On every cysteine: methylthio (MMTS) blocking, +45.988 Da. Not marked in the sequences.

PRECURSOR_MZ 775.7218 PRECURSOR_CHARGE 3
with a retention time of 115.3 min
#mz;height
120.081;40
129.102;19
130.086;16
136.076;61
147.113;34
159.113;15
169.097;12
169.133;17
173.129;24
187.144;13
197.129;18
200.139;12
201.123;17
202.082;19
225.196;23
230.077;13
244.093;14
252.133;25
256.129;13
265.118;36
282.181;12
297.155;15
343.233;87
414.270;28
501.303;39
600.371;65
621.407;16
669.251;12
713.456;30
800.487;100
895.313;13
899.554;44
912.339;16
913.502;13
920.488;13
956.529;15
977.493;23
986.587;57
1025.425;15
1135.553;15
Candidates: {"YEDNFDQLSNLSVSIVSAPVK": "confident, 99%"}
Molecular formula: C103H161N25O36; Precursor error: -4.3 ppm; Matched intensity: 80%; Bonds covered: 12 of 20; Neutral mass: 2324.144 Da; Order not shown by the fragments: Y1-F5, D6-Q7, S9-L11, P19-V20
Ions assigned: 120.081 [immonium F], 129.102 [y1-H2O], 130.086 [y1-NH3], 136.076 [immonium Y], 147.113 [y1], 169.097 [int AP], 169.133 [int PV-CO], 173.129 [int LS-CO], 197.129 [int PV], 201.123 [int LS], 202.082 [int SN], 230.077 [int DN], 244.093 [int DQ], 256.129 [int SAP], 265.118 [a2], 343.233 [y3], 414.270 [y4], 501.303 [y5], 600.371 [y6], 669.251 [b5], 713.456 [y7], 800.487 [y8], 895.313 [b7-NH3], 899.554 [y9], 912.339 [b7], 986.587 [y10], 1025.425 [b8]

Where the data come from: The biological source of the sample is Marchantia polymorpha. Proteins were subjected to digestion with trypsin. For these measurements the instrument was Orbitrap Exploris 480 and fragmentation was done by HCD.